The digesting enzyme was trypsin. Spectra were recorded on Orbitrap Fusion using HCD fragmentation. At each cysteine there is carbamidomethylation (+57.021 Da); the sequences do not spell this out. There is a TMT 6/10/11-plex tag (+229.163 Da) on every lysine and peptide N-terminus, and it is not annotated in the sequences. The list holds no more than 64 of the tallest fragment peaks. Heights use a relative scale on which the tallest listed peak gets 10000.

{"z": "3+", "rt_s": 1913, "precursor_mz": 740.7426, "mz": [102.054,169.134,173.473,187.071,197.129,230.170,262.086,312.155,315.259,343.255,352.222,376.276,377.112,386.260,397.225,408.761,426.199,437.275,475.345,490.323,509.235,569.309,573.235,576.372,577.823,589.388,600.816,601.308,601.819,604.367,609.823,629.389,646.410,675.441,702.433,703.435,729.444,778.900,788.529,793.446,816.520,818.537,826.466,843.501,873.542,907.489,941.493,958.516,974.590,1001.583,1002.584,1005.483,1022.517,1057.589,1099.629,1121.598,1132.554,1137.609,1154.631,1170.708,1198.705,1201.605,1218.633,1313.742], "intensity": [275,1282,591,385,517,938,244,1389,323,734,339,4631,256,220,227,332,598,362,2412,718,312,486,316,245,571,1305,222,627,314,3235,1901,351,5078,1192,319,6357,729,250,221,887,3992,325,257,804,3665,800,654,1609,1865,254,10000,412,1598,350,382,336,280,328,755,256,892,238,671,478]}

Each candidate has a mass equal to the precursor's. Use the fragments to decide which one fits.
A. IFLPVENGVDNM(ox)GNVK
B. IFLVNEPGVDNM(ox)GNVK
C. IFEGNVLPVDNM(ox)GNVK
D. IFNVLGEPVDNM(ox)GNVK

Choose D, IFNVLGEPVDNM(ox)GNVK. Matches (b and y ions) = 14 for A, 15 for B, 17 for C and 20 for D.

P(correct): 0.99
Ion assignments: 1002.584 b7; 703.435 b4; 646.410 y4; 376.276 y1; 816.520 b5; 873.542 b6; 604.367 b3; 475.345 y2; 609.823 y9^2; 974.590 a7; 958.516 y7-64; 1022.517 y7; 312.155 internal-PVD; 589.388 y3; 169.134 internal-PV-28; 675.441 a4; 230.170 tag ion; 1198.705 b9; 793.446 y5; 907.489 y6; 343.255 b1; 729.444 y5-64; 490.323 b2; 1218.633 y9; 601.308 y9-17^2; 426.199 internal-PVDN; 577.823 y9-64^2; 197.129 internal-PV; 1313.742 b10; 1005.483 y7-17; 187.071 internal-GE; 1099.629 b8; 629.389 y4-17; 1057.589 y8-64; 315.259 a1; 573.235 internal-PVDNM(ox); 102.054 immonium E; 377.112 internal-DNM(ox); 1170.708 a9; 576.372 a3; 262.086 internal-NM(ox); 1201.605 y9-17; 397.225 y5^2; 600.816 y9-18^2; 788.529 a5